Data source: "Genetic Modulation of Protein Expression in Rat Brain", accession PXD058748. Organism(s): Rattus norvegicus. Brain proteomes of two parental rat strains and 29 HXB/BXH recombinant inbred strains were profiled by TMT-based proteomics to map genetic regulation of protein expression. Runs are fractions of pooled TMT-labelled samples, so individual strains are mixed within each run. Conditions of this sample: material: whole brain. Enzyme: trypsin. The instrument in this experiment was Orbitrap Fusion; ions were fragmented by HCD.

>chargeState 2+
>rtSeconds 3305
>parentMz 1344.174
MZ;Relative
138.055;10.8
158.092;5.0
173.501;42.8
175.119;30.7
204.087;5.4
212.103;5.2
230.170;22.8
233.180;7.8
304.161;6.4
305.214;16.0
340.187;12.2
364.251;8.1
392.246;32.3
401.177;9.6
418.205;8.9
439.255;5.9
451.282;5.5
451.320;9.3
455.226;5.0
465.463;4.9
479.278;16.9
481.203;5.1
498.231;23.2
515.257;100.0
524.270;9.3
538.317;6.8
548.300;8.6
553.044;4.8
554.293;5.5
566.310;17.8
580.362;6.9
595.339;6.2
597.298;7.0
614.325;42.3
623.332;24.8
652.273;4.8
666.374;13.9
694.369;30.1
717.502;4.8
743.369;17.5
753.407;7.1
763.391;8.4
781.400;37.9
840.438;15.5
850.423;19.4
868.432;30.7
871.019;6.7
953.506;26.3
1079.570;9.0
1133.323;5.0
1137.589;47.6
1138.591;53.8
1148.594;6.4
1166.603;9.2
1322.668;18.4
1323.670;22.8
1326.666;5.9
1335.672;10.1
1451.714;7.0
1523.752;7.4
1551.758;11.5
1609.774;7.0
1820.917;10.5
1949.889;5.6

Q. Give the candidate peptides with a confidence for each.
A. [TMTpro]-SSSGASSPLSAEGQPSPLEVPNER (prob. 99%)

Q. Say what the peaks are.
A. y1-NH3 = 158.092, y1 = 175.119, internal PN = 212.103, y2 = 304.161, intact tag = 305.214, internal PLE = 340.187, a1 = 364.251, b1 = 392.246, y3-NH3 = 401.177, y3 = 418.205, internal PLEV = 439.255, a2 = 451.282, b2 = 479.278, y4-NH3 = 498.231, y4 = 515.257, internal PSPLE = 524.270, a3 = 538.317, b3-H2O = 548.300, b3 = 566.310, a4 = 595.339, y5-NH3 = 597.298, y5 = 614.325, b4 = 623.332, a5 = 666.374, b5 = 694.369, y6 = 743.369, a6 = 753.407, b6-H2O = 763.391, b6 = 781.400, a7 = 840.438, b7-H2O = 850.423, b7 = 868.432, y8 = 953.506, y10 = 1137.589, y10 M+1 = 1138.591, y12 = 1322.668, y12 M+1 = 1323.670, parent-NH3++ = 1335.672, y13 = 1451.714, y15 = 1609.774